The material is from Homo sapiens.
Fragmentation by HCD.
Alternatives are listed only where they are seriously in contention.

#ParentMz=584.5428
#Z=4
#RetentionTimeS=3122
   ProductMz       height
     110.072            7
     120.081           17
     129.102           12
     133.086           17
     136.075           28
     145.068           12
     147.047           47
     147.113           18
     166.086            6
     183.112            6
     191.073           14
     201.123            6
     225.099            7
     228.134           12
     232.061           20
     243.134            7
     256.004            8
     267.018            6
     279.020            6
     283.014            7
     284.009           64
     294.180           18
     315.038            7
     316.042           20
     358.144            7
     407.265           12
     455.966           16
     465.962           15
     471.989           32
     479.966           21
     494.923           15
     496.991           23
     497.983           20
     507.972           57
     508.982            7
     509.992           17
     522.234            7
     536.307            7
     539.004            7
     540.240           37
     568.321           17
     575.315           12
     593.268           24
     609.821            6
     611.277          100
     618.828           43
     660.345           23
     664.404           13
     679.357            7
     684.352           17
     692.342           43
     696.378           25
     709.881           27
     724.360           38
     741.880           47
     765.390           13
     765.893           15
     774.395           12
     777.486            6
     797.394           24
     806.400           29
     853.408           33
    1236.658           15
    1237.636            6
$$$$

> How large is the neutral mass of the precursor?
In daltons, 2334.142, from (m/z − 1.00728) × 4.

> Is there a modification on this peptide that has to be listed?
Yes, the peptide has oxidation on M10.

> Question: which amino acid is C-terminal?
Lysine [K].

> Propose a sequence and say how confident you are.
HSSIDALEVM[Oxidation]SDQELKELFK [99%]

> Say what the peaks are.
110.072	imm H
120.081	imm F
129.102	y1-H2O
147.113	y1
183.112	internal-SI-H2O
201.123	internal-SI
225.099	b2
243.134	internal-LE
294.180	y2
407.265	y3
494.923	y12+++
522.234	b5-H2O
536.307	y4
540.240	b5
575.315	y9++
593.268	b6-H2O
609.821	y10-H2O++
611.277	b6
618.828	y10++
660.345	y11-CH4SO++
664.404	y5
692.342	y11++
709.881	y12-CH4SO++
724.360	b7
741.880	y12++
774.395	y13-CH4SO++
777.486	y6
797.394	y13-H2O++
806.400	y13++
853.408	b8
1236.658	y10